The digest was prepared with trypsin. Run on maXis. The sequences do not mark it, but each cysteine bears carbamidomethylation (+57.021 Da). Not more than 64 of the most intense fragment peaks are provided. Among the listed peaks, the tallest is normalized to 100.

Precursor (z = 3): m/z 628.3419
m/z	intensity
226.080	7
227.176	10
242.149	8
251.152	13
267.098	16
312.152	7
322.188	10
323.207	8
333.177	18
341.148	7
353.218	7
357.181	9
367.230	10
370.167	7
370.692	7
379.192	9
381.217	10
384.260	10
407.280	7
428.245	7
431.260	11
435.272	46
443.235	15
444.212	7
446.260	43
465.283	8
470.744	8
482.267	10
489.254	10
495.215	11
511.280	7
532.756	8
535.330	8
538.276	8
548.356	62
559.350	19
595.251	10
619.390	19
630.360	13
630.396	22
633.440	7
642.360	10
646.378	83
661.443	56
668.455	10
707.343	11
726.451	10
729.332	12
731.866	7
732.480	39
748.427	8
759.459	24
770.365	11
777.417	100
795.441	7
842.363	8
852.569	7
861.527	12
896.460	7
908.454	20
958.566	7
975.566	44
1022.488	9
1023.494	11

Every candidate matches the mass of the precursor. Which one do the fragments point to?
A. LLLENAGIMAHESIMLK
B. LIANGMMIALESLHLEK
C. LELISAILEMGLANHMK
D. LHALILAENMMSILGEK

Option D, LHALILAENMMSILGEK.

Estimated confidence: confident, 99%
Ions assigned: 333.18 = y3 | 446.26 = y4 | 559.35 = y5 | 646.38 = y6 | 777.42 = y7 | 908.45 = y8 | 1022.49 = y9 | 251.15 = b2 | 322.19 = b3 | 435.27 = b4 | 548.36 = b5 | 661.44 = b6 | 732.48 = b7 | 861.53 = b8 | 431.26 = b8^2 | 975.57 = b9 | 428.25 = y4-18 | 795.44 = b15-18^2 | 407.28 = a4 | 227.18 = internal LI | 1023.49 = y9 13C